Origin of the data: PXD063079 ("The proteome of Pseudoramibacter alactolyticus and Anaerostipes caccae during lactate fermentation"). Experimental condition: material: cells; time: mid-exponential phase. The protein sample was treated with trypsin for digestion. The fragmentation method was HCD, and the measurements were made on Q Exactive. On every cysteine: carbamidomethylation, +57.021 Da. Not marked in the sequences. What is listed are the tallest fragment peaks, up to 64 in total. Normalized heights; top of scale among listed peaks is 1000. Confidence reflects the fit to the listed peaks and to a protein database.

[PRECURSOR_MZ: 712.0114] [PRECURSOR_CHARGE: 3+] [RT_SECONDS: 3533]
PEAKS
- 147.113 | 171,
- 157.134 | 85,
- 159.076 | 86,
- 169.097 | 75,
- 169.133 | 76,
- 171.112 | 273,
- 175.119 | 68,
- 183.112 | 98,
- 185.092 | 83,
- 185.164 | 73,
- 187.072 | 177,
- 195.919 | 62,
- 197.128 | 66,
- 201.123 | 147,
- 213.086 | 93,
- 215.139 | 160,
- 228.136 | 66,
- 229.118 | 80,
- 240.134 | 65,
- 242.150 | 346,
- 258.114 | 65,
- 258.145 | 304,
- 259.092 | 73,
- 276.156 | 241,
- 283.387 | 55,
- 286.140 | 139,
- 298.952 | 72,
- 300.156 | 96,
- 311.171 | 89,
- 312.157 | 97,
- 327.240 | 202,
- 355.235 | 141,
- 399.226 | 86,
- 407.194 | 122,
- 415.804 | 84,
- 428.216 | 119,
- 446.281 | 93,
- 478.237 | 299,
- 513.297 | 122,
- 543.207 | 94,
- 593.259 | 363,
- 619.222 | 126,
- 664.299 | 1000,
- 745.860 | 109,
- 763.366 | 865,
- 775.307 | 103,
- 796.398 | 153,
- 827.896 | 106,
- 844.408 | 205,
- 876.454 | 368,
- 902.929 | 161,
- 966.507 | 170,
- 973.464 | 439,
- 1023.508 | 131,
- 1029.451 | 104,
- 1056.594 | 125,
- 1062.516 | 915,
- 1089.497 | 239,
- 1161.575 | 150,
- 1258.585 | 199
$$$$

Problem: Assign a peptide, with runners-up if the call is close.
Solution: VAAISASDEEVGELVADAMEK (prob. 0.99)

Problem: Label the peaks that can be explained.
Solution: 664.30 y6+, 1062.52 y10+, 763.37 y7+, 973.46 b10+, 876.45 y8+, 593.26 y5+, 242.15 b3+, 258.15 y2-H2O+, 478.24 y4+, 171.11 b2+, 276.16 y2+, 844.41 b9+, 327.24 a4+, 1258.59 b13+, 187.07 internal GE, 147.11 y1+, 1161.58 y11+, 201.12 internal IS, 355.24 b4+, 286.14 internal EVG, 513.30 b6+, 407.19 y3+, 183.11 internal IS-H2O, 300.16 internal GEL, 399.23 internal VGEL, 159.08 internal SA, 229.12 internal EV, 259.09 internal EE

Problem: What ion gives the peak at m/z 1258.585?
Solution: The identity of the m/z 1258.585 peak is b13+: the first 13 residues (VAAISASDEEVGE), charge 1+.

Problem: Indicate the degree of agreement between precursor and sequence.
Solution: Calculated m/z 712.0122 implies an error of -1.1 ppm.

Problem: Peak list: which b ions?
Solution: b2, b3, b4, b6, b9, b10 and b13.

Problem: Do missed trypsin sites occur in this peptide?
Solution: Count: 0.